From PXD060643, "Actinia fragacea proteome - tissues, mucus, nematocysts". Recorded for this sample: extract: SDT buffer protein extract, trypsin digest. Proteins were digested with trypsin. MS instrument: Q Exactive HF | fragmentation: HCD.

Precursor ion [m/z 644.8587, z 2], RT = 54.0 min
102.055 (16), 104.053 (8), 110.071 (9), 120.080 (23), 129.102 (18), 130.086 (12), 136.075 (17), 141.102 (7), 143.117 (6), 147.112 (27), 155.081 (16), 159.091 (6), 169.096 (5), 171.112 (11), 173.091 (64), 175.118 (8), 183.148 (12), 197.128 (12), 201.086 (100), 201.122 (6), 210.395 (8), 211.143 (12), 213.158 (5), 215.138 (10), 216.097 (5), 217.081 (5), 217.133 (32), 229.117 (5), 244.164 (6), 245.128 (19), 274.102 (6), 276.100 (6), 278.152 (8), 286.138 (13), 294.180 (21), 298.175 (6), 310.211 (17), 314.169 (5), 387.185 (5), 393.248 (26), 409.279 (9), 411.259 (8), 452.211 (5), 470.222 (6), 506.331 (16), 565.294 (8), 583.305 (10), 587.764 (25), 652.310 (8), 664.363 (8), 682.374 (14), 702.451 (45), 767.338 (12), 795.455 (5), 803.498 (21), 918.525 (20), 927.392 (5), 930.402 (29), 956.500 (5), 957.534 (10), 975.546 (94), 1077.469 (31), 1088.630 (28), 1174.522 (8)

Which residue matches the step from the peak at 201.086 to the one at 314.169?
gap=113.083; residue=leucine or isoleucine (L/I); residue mass=113.084

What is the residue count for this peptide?
A total of 12 residues.

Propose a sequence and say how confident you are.
1. AEIGDTPVIVFK (almost certain)

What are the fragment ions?
147.112 -> y1; 294.180 -> y2; 393.248 -> y3; 506.331 -> y4; 702.451 -> y6; 803.498 -> y7; 918.525 -> y8; 975.546 -> y9; 1088.630 -> y10; 201.086 -> b2; 314.169 -> b3; 129.102 -> y1-18; 130.086 -> y1-17; 957.534 -> y9-18; 173.091 -> a2; 143.117 -> internal-IG-28; 171.112 -> internal-IG; 197.128 -> internal-PV; 213.158 -> internal-VI; 217.081 -> internal-DT; 274.102 -> internal-GDT; 286.138 -> internal-IGD; 298.175 -> internal-TPV; 310.211 -> internal-PVI; 387.185 -> internal-IGDT; 409.279 -> internal-PVIV; 411.259 -> internal-TPVI; 102.055 -> immonium E; 120.080 -> immonium F

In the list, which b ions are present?
b2 and b3.

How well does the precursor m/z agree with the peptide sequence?
The calculated m/z equals 644.8610; accordingly, the error equals -3.6 ppm.

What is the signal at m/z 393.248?
m/z 393.248 is labelled y3, which refers to the last 3 residues (VFK), charge 1+.